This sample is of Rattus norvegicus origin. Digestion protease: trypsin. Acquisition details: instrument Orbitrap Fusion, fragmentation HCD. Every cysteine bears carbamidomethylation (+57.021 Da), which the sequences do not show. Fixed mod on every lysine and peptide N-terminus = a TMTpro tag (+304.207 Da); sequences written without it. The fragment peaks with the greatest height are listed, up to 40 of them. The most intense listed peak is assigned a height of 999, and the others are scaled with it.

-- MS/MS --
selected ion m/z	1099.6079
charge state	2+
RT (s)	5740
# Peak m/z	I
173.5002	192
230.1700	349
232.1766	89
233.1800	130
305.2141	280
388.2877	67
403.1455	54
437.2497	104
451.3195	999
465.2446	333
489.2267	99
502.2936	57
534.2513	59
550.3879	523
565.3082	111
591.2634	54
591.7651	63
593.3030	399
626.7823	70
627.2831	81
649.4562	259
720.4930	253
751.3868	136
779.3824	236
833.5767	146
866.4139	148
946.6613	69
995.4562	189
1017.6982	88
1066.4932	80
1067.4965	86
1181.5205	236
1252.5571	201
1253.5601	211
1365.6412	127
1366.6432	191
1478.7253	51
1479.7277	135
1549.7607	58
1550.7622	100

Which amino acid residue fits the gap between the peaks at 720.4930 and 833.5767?
The gap comes to 113.0837. The residue that fits is leucine or isoleucine (L/I), residue mass 113.0841.

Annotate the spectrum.
451.3195 = y1 +K, 550.3879 = y2 +V, 649.4562 = y3 +V, 720.4930 = y4 +A, 833.5767 = y5 +L, 946.6613 = y6 +L, 1017.6982 = y7 +A, 465.2446 = b1 +C, 593.3030 = b2 +Q, 779.3824 = b3 +W, 866.4139 = b4 +S, 995.4562 = b5 +E, 1066.4932 = b6 +A, 1181.5205 = b7 +D, 1252.5571 = b8 +A, 1365.6412 = b9 +L, 1478.7253 = b10 +L, 1549.7607 = b11 +A, 437.2497 = a1, 565.3082 = a2, 751.3868 = a3, 403.1455 = internal-SEAD, 305.2141 = cleaved tag, 1067.4965 = b6 M+1, 1253.5601 = b8 M+1, 1366.6432 = b9 M+1, 1550.7622 = b11 M+1

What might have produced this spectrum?
1. CQWSEADALLAVVK, 99%

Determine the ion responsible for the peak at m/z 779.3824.
m/z 779.3824 is assigned as b3, that is, the first 3 residues (CQW), charge 1+.